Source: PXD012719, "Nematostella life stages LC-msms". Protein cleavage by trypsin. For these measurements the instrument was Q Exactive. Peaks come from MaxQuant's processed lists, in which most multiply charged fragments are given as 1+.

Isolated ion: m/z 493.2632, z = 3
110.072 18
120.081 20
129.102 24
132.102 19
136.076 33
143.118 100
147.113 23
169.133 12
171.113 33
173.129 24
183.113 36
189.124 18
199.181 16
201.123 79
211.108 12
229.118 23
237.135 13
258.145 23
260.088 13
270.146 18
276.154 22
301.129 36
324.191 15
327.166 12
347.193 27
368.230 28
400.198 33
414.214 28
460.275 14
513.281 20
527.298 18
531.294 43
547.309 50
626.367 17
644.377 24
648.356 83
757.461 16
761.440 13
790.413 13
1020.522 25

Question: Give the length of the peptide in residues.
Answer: A total of 15 residues.

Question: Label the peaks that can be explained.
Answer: 129.102: y1-18 | 143.118: a2 | 147.113: y1 | 171.113: b2 | 258.145: b3 | 260.088: internal SGD | 276.154: y2 | 327.166: b4-18 | 347.193: y3 | 460.275: y4 | 547.309: y5 | 648.356: y6 | 761.440: y7 | 1020.522: y10

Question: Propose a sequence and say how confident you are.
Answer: GLSSISGDITSLAEK 99%

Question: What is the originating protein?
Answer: Acetyltransferase component of pyruvate dehydrogenase complex (NEMVEDRAFT_v1g227398, A7SQK2), residues 301 to 315.

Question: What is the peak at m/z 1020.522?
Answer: m/z 1020.522 is assigned as y10, that is, the last 10 residues (SGDITSLAEK), charge 1+.

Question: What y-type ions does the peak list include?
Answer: y1, y2, y3, y4, y5, y6, y7 and y10.

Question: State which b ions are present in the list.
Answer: b2 and b3.